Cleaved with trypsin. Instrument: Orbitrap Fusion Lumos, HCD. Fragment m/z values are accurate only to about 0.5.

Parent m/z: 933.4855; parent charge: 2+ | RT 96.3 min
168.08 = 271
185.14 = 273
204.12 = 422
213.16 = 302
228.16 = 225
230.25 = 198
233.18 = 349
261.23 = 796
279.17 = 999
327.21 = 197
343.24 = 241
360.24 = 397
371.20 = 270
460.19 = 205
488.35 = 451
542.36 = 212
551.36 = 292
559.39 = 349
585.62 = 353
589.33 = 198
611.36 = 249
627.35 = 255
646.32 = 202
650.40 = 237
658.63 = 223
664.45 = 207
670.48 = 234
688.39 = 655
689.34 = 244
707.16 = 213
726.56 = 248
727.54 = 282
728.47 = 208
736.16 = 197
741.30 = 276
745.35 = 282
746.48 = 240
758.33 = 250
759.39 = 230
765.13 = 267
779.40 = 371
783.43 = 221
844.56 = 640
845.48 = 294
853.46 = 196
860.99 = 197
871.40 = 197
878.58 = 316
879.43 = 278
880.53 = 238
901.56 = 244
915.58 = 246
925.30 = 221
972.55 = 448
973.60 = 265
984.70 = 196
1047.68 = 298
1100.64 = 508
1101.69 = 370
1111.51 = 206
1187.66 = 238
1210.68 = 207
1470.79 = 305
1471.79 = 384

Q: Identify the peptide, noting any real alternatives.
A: {"FLVQAEGVQQSEATVLF": "confident, 99%"}

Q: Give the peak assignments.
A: 279.17: y2, 261.23: b2, 688.39: b6, 844.56: b8, 1100.64: b10, 488.35: b4, 972.55: b9, 360.24: b3, 1471.79: b14-NH3, 1101.69: b10+i, 233.18: a2, 559.39: b5, 1470.79: b14-H2O, 845.48: b8+i, 727.54: b7-H2O, 745.35: b7, 973.60: b9+i, 689.34: b6+i, 1187.66: b11, 670.48: b6-H2O, 542.36: b5-NH3

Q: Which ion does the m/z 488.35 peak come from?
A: m/z 488.35 is assigned as b4, that is, the first 4 residues (FLVQ), charge 1+.

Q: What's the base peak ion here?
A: m/z 279.17 is assigned as y2, that is, the last 2 residues (LF), charge 1+.

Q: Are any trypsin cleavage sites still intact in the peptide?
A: Zero missed sites.

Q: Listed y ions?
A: y2.